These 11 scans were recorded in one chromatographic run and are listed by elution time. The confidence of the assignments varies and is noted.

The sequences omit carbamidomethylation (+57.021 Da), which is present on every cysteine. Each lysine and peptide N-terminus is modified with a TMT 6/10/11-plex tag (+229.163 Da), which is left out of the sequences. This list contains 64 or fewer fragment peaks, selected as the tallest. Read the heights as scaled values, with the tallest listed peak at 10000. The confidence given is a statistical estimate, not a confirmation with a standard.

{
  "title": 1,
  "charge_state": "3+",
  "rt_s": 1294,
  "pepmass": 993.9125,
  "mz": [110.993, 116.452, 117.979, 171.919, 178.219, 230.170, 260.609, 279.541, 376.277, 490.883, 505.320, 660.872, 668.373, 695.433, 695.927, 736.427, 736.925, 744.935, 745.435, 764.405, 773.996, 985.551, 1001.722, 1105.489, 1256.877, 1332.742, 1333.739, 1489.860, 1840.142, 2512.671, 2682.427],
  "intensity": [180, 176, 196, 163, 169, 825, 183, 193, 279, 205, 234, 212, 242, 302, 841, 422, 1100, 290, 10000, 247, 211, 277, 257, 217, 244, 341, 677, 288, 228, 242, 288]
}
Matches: unidentified

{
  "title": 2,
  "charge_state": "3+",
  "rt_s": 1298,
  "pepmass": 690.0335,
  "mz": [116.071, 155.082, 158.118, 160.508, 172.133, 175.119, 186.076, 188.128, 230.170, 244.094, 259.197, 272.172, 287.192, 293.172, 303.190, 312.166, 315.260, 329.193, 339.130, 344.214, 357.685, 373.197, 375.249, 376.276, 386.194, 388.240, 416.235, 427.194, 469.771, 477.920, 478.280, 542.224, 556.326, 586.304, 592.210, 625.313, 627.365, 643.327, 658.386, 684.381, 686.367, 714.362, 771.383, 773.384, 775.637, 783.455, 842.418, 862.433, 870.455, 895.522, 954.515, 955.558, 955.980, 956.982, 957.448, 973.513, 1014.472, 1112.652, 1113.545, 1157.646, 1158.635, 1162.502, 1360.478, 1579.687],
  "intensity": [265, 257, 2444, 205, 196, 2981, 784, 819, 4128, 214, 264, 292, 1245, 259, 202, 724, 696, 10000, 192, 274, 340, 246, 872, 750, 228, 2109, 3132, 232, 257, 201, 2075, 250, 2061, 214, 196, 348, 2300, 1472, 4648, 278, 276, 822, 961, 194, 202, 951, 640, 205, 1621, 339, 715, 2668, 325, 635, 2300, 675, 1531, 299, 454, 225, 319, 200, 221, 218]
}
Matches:
1. GEP(ox)GGAGADGVPGKDGPR (75%)
Assignments: y1 +R 175.119, y2 +P 272.172, y3 +G 329.193, y7 955.558, y7++ 478.280, y9++ +GV 556.326, b1 +G 287.192, b2 +E 416.235, b4 +P(ox)G 586.304, b5 +G 643.327, b6 +A 714.362, b7 +G 771.383, b8 +A 842.418, b9 +D 957.448, b10 +G 1014.472, b11 +V 1113.545, b15++ 870.455, y3-NH3 312.166, y4-NH3 427.194, y7-NH3++ 469.771, b5-H2O 625.313, a1 259.197, a2 388.240, a6 686.367, internal PG 155.082, internal GAD 244.094, internal PGKD 627.365, cleaved tag 230.170

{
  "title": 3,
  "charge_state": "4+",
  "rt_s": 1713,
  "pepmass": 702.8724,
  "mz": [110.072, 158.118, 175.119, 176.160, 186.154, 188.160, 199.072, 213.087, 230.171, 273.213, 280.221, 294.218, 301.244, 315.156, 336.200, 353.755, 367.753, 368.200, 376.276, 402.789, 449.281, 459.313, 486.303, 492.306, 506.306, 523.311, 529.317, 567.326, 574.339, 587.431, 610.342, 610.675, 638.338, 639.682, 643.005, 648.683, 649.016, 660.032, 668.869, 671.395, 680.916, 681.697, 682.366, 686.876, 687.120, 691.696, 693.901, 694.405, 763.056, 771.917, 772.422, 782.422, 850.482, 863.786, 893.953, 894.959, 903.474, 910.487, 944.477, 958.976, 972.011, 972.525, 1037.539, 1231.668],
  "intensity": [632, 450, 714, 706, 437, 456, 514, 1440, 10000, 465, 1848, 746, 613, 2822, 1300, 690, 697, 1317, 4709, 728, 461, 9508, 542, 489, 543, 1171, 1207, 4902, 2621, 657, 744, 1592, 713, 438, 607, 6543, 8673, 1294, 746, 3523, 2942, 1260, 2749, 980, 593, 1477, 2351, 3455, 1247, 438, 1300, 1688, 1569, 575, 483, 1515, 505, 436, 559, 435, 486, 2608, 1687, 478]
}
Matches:
1. KFYNKSEDEDEPDM(ox)K isolated at M+1 (99%)
Mods: oxidation on M14 | Intensity explained: 60% | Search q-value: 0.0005 | Protein match: Ryanodine receptor 1 (Ryr1, E9PZQ0) | Residues the ladder does not order: K5-D8
Assignments: y1 +K 376.276, y2 +M(ox) 523.311, y3 +D 638.338, y4++ +P 368.200, b1 +K 587.431, b1++ 294.218, b2++ +F 367.753, b3++ +Y 449.281, b4++ +N 506.306, b8++ 850.482, b8+++ 567.326, b9+++ +E 610.342, b10++ +D 972.525, b10+++ 648.683, b11+++ +E 691.696, y2-CH4SO 459.313, y3-CH4SO 574.339, y4-CH4SO 671.395, y4-CH4SO++ 336.200, cleaved tag 230.171, b9+++ iso1 610.675, b10+++ iso1 649.016

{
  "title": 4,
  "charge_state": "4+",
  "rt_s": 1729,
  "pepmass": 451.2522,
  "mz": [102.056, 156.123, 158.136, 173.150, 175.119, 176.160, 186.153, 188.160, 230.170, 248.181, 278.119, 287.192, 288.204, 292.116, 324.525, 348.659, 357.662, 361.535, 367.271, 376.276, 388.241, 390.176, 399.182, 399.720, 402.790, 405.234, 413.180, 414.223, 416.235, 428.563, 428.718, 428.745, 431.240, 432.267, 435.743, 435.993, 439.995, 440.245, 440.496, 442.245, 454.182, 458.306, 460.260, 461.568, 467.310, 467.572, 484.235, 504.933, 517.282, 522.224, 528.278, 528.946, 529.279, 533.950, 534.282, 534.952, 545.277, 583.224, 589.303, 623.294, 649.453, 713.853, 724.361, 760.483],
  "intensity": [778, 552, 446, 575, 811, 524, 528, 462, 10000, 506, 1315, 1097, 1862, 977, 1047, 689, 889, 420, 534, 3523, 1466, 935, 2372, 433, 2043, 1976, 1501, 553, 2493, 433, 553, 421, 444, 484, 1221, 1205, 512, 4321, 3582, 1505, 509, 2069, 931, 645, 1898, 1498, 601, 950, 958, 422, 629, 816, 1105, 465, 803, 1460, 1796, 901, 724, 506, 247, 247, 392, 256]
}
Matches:
1. TEELEEAKK + a calcium ion in place of two protons (+37.947 Da) (site open) (90%)
Assignments: y1 +K 376.276, y2++ +K 367.271, y3++ +A 402.790, y4++ +E 467.310, y6+++ +LE(ca) 405.234, b2 +TE 460.260, b3 +E 589.303, y4-H2O++ 458.306, b2-H2O 442.245, a2 432.267, imm(E) 102.056, cleaved tag 230.170

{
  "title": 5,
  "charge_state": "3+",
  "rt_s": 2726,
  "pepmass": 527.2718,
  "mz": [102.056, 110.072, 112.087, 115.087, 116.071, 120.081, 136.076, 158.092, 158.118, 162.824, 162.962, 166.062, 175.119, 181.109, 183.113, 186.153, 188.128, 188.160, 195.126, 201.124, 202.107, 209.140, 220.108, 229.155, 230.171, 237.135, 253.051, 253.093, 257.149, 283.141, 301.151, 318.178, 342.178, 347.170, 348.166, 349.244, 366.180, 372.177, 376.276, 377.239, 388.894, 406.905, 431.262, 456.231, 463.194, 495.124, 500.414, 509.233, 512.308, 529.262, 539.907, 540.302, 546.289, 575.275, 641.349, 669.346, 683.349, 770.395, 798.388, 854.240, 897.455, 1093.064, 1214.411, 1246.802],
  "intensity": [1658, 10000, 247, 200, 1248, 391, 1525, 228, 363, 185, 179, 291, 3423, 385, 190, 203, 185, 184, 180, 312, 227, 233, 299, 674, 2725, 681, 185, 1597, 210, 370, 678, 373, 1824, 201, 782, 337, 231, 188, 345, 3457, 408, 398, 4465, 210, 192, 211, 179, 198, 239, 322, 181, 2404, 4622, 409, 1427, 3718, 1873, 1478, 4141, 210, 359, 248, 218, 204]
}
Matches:
1. FYEEVHDLE(me)R (90%)
Mods: methylation on E9 | Mass error: +3.5 ppm | Intensity explained: 88% | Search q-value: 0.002 | Residues the ladder does not order: none
Assignments: y1 +R 175.119, y2 +E(me) 318.178, y3 +L 431.262, y4 +D 546.289, y5 +H 683.349, y5++ 342.178, y7++ +EV 456.231, b1 +F 377.239, b2 +Y 540.302, b3 +E 669.346, b4 +E 798.388, b5 +V 897.455, b7++ +HD 575.275, y1-NH3 158.092, y2-NH3 301.151, y4-NH3 529.262, a1 349.244, a2 512.308, a3 641.349, a4 770.395, internal VH-CO 209.140, internal LE(me)-CO 229.155, internal VH 237.135, internal HD 253.093, internal LE(me) 257.149, internal EVH-H2O 348.166, internal EVH 366.180, internal DLE(me) 372.177, internal HDLE(me) 509.233, imm(E) 102.056, imm(H) 110.072, imm(R-NH3) 112.087, imm(F) 120.081, imm(Y) 136.076, cleaved tag 230.171

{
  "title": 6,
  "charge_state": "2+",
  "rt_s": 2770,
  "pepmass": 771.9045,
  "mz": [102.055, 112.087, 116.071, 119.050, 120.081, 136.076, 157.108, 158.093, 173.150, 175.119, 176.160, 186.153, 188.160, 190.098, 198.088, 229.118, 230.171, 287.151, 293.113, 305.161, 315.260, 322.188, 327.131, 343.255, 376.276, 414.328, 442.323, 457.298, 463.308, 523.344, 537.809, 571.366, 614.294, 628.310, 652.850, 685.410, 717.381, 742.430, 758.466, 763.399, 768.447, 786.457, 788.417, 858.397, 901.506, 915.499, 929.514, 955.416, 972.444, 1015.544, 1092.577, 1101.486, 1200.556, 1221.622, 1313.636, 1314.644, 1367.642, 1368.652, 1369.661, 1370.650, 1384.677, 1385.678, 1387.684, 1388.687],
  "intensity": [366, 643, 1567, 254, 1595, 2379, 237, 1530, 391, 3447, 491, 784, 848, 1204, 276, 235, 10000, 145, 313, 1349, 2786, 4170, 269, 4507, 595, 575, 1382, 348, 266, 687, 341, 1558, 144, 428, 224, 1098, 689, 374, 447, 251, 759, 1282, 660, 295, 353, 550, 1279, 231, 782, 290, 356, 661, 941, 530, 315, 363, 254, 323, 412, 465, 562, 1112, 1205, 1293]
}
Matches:
1. LVENTE(me)YEFR (70%)
2. LVENTEYE(me)FR (15%)
Protein match: Titin (Ttn, A2ASS6)
Assignments (first sequence): y1 +R 175.119, y2 +F 322.188, y4 +YE 614.294, y6 +TE(me) 858.397, y7 +N 972.444, y8 +E 1101.486, y9 +V 1200.556, b1 +L 343.255, b2 +V 442.323, b3 +E 571.366, b4 +N 685.410, b5 +T 786.457, b6 +E(me) 929.514, b7 +Y 1092.577, b8 +E 1221.622, y1-H2O 157.108, y1-NH3 158.093, y2-NH3 305.161, y7-NH3 955.416, b5-H2O 768.447, a1 315.260, a2 414.328, a5 758.466, internal VE 229.118, internal YE 293.113, imm(E) 102.055, imm(R-NH3) 112.087, imm(F) 120.081, imm(Y) 136.076, cleaved tag 230.171

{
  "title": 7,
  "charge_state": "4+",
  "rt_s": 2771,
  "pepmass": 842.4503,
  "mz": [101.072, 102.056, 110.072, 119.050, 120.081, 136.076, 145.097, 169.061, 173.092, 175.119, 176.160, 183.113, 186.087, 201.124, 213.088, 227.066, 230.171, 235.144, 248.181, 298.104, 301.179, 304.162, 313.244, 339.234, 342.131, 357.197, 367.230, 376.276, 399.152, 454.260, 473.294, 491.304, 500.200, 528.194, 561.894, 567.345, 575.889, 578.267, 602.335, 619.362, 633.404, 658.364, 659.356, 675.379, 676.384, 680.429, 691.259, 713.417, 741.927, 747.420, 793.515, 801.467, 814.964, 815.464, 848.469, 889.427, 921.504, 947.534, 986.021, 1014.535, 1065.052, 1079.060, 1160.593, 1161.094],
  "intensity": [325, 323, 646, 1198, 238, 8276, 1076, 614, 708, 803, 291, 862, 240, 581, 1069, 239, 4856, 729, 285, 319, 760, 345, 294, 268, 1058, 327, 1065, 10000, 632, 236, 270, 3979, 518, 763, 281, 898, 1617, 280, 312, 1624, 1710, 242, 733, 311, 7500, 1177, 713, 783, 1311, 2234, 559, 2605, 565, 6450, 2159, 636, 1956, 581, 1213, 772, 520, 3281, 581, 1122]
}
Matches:
1. HSLIIKDCGFPDEGEYVVTAGQDK isolated at M+1 (99%)
Mods: only the fixed ones | Intensity explained: 87% | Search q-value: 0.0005 | Protein match: Titin (Ttn, A2ASS6) | Residues the ladder does not order: P11-D12
Assignments: y1 +K 376.276, y2 +D 491.304, y3 +Q 619.362, y4 +G 676.384, y5 +A 747.420, y6 +T 848.469, y7 +V 947.534, b1 +H 367.230, b2 +S 454.260, b3 +L 567.345, b4 +I 680.429, b5 +I 793.515, b6++ +K 575.889, b7++ +D 633.404, b8++ +C 713.417, b9++ +G 741.927, b10++ +F 815.464, b12++ +PD 921.504, b13++ +E 986.021, b14++ +G 1014.535, b15++ +E 1079.060, b16++ +Y 1160.593, y2-H2O 473.294, y3-NH3 602.335, y3-H2O++ 301.179, y4-NH3 659.356, a1 339.234, internal TA-CO 145.097, internal TA 173.092, internal SL-H2O 183.113, internal GQ 186.087, internal SL 201.124, internal PD 213.088, internal PDE 342.131, internal PDEG 399.152, internal PDEGE 528.194, internal PDEGEY 691.259, imm(Q) 101.072, imm(E) 102.056, imm(H) 110.072, imm(F) 120.081, imm(Y) 136.076, cleaved tag 230.171, b16++ iso1 1161.094

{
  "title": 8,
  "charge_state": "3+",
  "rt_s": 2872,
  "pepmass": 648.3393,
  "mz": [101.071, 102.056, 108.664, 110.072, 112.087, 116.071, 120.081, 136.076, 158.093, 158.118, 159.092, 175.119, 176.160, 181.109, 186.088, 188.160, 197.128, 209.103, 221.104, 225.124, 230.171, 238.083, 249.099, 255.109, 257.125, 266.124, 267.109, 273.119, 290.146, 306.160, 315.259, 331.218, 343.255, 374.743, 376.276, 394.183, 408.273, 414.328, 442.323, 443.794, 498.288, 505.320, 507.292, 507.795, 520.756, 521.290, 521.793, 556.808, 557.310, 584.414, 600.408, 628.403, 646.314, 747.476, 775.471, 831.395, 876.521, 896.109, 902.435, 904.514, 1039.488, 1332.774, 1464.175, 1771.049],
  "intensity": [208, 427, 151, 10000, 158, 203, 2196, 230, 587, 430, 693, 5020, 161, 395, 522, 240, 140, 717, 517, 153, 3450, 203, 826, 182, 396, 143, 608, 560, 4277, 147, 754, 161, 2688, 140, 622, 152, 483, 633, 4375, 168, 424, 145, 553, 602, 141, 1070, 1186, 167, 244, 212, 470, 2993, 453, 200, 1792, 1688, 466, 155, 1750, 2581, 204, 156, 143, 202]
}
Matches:
1. LVWFEHAGQIQN(deam)DR (99%)
Mods: deamidation on N12 | Mass error: +3.1 ppm | Intensity explained: 88% | Protein match: Nebulin (Neb, A0A571BF58) | Residues the ladder does not order: G8-Q9, I10-N12
Assignments: y1 +R 175.119, y2 +D 290.146, y5 +IQN(deam) 646.314, y7 +GQ 831.395, y8 +A 902.435, y9 +H 1039.488, b1 +L 343.255, b2 +V 442.323, b3 +W 628.403, b4 +F 775.471, b5 +E 904.514, b6++ +H 521.290, b7++ +A 556.808, y1-NH3 158.093, y2-NH3 273.119, a1 315.259, a2 414.328, a3 600.408, a4 747.476, a5 876.521, internal HA-CO 181.109, internal GQ 186.088, internal HA 209.103, internal EH-H2O 249.099, internal AGQ 257.125, internal HAG 266.124, internal EH 267.109, internal HAGQ 394.183, imm(Q) 101.071, imm(E) 102.056, imm(H) 110.072, imm(R-NH3) 112.087, imm(F) 120.081, imm(W) 159.092, cleaved tag 230.171, b6++ iso1 521.793

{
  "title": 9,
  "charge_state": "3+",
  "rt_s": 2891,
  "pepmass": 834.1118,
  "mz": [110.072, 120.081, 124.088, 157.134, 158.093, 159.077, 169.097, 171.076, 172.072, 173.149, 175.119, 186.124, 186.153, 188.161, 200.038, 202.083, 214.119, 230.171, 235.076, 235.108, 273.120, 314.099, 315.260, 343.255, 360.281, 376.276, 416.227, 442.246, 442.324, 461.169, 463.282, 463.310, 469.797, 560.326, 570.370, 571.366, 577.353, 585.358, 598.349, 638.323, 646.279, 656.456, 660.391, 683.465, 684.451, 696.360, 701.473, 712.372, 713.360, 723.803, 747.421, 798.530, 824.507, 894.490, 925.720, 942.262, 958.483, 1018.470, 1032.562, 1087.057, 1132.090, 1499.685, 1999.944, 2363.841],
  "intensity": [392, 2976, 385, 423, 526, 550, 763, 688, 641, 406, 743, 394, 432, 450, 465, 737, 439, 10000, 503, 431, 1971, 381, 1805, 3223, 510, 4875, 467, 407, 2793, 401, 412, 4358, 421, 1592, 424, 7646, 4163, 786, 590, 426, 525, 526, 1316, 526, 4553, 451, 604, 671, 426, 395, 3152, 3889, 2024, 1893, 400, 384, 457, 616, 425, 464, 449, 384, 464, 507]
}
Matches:
1. IVELRTGN(deam)VNSEFSM(ox)NSK (35%)
2. IVELRTGNVN(deam)SEFSM(ox)NSK (35%)
Assignments (first sequence): y1 +K 376.276, y2 +S 463.310, y3 +N 577.353, y6 +FSM(ox) 958.483, b1 +I 343.255, b2 +V 442.324, b3 +E 571.366, b4 +L 684.451, y3-NH3 560.326, y4-CH4SO 660.391, y5-CH4SO 747.421, y6-CH4SO 894.490, b9-NH3++ 598.349, a1 315.260, a4 656.456, internal TG 159.077, internal VN-CO 186.124, internal NS 202.083, internal VN 214.119, internal SM(ox) 235.076, internal FS 235.108, imm(F) 120.081, cleaved tag 230.171

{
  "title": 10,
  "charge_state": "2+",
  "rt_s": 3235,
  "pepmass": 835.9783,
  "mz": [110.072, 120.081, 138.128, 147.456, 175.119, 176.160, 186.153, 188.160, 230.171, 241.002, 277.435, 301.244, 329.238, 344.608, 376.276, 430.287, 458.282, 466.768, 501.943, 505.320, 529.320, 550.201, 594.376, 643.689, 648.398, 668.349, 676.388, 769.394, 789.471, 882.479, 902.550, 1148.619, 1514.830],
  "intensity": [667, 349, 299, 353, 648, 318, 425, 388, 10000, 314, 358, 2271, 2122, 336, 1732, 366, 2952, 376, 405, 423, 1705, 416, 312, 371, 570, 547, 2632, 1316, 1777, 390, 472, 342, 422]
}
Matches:
1. VEAFLITM(diox)EK (90%)
Mods: dioxidation on M8 | Mass error: +3.2 ppm | Intensity explained: 81% | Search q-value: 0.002 | Protein match: Insulin-degrading enzyme (Ide, Q9JHR7) | Residues the ladder does not order: none
Assignments: y1 +K 376.276, y2 +E 505.320, y3 +M(diox) 668.349, y4 +T 769.394, y5 +I 882.479, b1 +V 329.238, b2 +E 458.282, b3 +A 529.320, b4 +F 676.388, b5 +L 789.471, b6 +I 902.550, b8-H2O 1148.619, a1 301.244, a2 430.287, imm(F) 120.081, cleaved tag 230.171

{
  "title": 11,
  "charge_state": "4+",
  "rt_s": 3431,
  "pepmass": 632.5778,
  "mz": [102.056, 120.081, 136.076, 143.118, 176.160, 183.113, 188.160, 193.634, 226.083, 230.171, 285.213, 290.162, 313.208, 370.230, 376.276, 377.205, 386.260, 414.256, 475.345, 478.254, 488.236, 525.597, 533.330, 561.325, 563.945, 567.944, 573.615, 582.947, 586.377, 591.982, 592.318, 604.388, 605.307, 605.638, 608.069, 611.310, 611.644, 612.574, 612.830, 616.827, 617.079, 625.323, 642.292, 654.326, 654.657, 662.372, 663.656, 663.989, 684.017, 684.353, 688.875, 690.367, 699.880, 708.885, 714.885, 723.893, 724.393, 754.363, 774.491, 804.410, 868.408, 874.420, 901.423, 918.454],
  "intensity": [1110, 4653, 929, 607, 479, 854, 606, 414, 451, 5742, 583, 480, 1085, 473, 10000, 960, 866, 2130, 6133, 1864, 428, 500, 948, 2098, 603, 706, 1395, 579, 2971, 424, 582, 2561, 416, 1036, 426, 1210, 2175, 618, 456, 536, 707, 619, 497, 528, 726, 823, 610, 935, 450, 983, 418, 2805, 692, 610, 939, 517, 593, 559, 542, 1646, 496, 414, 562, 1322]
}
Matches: no reliable match

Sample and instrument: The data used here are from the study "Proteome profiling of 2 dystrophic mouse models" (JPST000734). Organism(s): Mus musculus. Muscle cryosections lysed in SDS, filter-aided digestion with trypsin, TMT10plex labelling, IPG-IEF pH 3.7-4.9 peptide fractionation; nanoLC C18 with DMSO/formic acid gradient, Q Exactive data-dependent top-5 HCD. Sample details: strain: C57BL/6 background; material: tibialis anterior muscle; health: mixed: healthy and Duchenne muscular dystrophy models; time: 80 weeks of age; multiplexed genotypes: wild type, mdx, mdx52 (3 mice each); fraction: IEF fraction 51. Digestion of the proteins employed trypsin. Instrument used: Q Exactive. Fragmentation used: HCD.